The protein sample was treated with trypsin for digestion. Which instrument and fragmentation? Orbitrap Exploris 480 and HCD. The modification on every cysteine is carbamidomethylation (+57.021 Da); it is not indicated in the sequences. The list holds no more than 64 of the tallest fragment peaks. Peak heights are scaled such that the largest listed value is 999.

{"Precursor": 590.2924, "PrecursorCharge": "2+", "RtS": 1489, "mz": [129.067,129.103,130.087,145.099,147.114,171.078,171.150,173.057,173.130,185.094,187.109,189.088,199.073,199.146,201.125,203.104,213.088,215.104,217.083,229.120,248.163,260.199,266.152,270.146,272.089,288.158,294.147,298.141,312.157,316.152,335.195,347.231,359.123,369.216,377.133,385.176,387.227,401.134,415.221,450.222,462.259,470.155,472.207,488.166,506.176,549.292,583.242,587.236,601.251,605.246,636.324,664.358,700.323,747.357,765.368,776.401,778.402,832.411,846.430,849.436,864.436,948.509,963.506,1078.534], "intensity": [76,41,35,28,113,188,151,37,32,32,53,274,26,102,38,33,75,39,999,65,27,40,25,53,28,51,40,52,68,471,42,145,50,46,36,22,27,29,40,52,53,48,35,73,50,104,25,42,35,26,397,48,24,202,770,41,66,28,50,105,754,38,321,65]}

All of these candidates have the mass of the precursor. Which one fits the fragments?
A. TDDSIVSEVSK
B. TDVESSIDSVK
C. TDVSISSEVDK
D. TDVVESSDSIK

D; TDVVESSDSIK.

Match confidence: confident
Marked peaks: 217.083 b2, 765.368 y7, 864.436 y8, 316.152 b3, 636.324 y6, 963.506 y9, 189.088 a2, 747.357 y7-H2O, 171.150 internal-VV-CO, 347.231 y3, 147.114 y1, 549.292 y5, 199.146 internal-VV, 229.120 internal-VE, 1078.534 y10, 462.259 y4, 187.109 internal-DV-CO, 298.141 b3-H2O, 288.158 a3, 846.430 y8-H2O, 129.103 y1-H2O, 415.221 b4, 260.199 y2, 215.104 internal-DV, 201.125 internal-SI, 377.133 internal-SSDS, 130.087 y1-NH3, 173.130 internal-SI-CO, 387.227 a4, 199.073 b2-H2O, 700.323 b7-H2O